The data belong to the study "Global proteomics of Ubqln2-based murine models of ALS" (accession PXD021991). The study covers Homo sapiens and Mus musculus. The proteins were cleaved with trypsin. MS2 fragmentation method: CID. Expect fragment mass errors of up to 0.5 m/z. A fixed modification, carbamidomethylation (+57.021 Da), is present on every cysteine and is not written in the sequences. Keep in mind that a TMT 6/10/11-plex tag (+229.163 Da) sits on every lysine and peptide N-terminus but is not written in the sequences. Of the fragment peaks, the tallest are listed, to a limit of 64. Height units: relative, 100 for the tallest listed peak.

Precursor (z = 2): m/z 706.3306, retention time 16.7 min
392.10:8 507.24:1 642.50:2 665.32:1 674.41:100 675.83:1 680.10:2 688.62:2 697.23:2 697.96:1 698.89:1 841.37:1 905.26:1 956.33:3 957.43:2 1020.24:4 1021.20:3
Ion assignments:
  392.10 y3
  1020.24 b7
  1021.20 b7 iso1
What it could be:
1) SM[Oxidation]QAIEDCGR (confidence 0.60)
Neutral mass: 1410.647 Da